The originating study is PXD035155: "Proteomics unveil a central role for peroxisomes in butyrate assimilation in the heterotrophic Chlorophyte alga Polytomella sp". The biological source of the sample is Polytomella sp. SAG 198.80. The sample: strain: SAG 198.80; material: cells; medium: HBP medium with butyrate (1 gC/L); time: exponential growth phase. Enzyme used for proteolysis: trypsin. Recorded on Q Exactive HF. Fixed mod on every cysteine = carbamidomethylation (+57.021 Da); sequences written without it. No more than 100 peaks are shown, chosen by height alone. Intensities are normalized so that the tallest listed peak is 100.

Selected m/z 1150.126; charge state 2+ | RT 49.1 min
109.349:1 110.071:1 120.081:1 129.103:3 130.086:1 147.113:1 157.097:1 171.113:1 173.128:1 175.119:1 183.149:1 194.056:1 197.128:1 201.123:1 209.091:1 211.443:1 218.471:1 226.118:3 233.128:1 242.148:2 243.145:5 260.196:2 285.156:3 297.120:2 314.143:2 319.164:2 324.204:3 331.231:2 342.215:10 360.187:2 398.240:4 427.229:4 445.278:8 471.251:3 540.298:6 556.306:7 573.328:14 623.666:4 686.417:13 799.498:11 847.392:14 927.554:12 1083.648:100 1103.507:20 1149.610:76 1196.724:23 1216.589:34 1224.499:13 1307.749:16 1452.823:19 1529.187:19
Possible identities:
#1 NKVENFDQQIGVQIIQNALK: 99%
Modifications: none
Calculated mass: 2298.2332 Da
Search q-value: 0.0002
Order not shown by the fragments: N1-K2, N5-D7, G11-V12
Ion assignments: 120.081 F immonium, 129.103 y1-H2O, 130.086 y1-NH3, 147.113 y1, 157.097 int GV, 171.113 int IG, 226.118 b2-NH3, 242.148 int QI, 243.145 b2, 260.196 y2, 285.156 int GVQ, 314.143 int QNA, 324.204 b3-H2O, 331.231 y3, 342.215 b3, 398.240 int QIGV, 427.229 int QQIG, 445.278 y4, 471.251 b4, 556.306 y5-NH3, 573.328 y5, 686.417 y6, 799.498 y7, 847.392 b7, 927.554 y8, 1083.648 y10, 1103.507 b9, 1196.724 y11, 1216.589 b10, 1307.749 y12-NH3, 1452.823 y13